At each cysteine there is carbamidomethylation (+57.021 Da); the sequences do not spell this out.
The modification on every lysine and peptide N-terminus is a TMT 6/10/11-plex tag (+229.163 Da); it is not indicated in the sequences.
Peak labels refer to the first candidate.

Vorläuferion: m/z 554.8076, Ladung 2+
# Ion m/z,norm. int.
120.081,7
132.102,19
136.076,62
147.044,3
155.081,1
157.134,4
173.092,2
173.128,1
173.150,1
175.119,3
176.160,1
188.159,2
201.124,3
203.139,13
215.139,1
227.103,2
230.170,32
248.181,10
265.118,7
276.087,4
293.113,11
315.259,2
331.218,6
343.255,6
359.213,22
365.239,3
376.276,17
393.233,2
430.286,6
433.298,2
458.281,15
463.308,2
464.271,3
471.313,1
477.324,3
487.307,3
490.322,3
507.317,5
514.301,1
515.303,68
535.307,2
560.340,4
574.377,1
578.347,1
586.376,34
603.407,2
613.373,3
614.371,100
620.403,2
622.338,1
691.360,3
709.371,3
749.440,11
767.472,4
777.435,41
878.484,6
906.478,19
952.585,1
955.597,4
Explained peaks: 132.102 [y1]; 203.139 [y2]; 359.213 [b1]; 458.281 [b2]; 515.303 [b3]; 614.371 [b4]; 777.435 [b5]; 906.478 [b6]; 331.218 [a1]; 430.286 [a2]; 487.307 [a3]; 586.376 [a4]; 749.440 [a5]; 878.484 [a6]; 265.118 [int YE-CO]; 293.113 [int YE]; 136.076 [imm(Y)]; 230.170 [tag ion]
Suggested sequence: EVGVYEAL
Estimated confidence: 99%
Mods: only the fixed ones; Calculated monoisotopic mass: 1107.6015 Da; Precursor error: -0.8 ppm; Share of listed intensity explained: 79%; Backbone bonds with an ion: 7 of 7; Neutral mass: 1107.601 Da; Peptide ends: one end was not made by the enzyme

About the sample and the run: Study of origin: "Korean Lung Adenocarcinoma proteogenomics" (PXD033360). Organism: Homo sapiens. The sample: material: lung tissue; clinical group: never-smoker lung adenocarcinoma without EGFR or ALK alteration; extract: tryptic peptides, high-pH reversed-phase fraction, global proteome; fraction: 10. The sample was digested using trypsin. Run on Q Exactive, fragmented with HCD.